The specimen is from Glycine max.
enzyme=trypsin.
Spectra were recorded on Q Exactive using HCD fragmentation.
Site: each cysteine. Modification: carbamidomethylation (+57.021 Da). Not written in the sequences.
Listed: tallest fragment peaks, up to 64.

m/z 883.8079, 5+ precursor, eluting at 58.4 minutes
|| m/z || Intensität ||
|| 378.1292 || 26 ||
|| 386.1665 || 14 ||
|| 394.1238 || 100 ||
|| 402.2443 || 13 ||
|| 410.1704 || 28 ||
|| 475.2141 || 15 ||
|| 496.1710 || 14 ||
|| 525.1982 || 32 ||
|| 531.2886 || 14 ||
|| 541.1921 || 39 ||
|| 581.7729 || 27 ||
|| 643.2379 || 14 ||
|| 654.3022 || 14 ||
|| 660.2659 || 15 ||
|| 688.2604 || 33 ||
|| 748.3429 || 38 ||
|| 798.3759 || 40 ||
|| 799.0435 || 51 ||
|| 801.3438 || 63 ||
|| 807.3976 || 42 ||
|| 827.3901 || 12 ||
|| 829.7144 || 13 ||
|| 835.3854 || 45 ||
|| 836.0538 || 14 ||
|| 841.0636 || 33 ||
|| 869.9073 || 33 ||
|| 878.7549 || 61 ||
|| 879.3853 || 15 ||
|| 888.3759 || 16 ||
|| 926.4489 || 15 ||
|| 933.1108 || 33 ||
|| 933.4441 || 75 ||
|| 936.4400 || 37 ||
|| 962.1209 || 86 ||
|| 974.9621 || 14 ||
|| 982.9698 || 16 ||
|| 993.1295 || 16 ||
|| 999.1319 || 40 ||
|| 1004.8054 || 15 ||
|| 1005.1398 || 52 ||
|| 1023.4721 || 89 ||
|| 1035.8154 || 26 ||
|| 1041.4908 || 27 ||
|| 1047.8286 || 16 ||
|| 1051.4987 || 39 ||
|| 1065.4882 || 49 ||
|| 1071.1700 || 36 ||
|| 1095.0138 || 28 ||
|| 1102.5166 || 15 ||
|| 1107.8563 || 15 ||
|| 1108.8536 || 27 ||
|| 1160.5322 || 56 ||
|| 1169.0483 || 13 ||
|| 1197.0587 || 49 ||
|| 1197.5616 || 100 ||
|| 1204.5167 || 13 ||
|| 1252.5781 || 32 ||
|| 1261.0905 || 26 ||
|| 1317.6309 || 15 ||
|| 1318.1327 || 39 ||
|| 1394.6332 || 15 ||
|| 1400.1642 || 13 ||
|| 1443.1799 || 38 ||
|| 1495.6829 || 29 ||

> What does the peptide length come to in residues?
37 residues long.

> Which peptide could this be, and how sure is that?
YDDFFLSSTQAQQSYLQGFSHNILETSFHSEFEEINR (99%)

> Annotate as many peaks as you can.
378.13 → int. DDF
394.12 → b3
402.24 → y3
410.17 → int. DFF
525.20 → int. DDFF
531.29 → y4
541.19 → b4
654.30 → y10^2
660.27 → a5
688.26 → b5
748.34 → y12^2
798.38 → y20^3
801.34 → b6
807.40 → y6
841.06 → y21^3
878.75 → y22^3
888.38 → b7
933.11 → y23^3
933.44 → y23^3+i
936.44 → y7
962.12 → y24^3
982.97 → y16^2
1004.81 → y25^3
1005.14 → y25^3+i
1023.47 → y8
1051.50 → y17^2
1071.17 → y27^3
1095.01 → y18^2
1160.53 → y9
1197.06 → y20^2
1197.56 → y20^2+i
1204.52 → b10
1252.58 → b32^3
1261.09 → y21^2
1317.63 → y22^2
1318.13 → y22^2+i
1394.63 → y11
1495.68 → y12

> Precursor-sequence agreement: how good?
Taking 883.8091 as the calculated m/z, the error equals -1.3 ppm.

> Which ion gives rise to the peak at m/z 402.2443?
The ion y3 accounts for m/z 402.2443: the last 3 residues (INR), charge 1+.

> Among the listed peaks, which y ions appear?
y3, y4, y6, y7, y8, y9, y10, y11, y12, y16, y17, y18, y20, y21, y22, y23, y24, y25 and y27.

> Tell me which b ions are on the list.
b3, b4, b5, b6, b7, b10 and b32.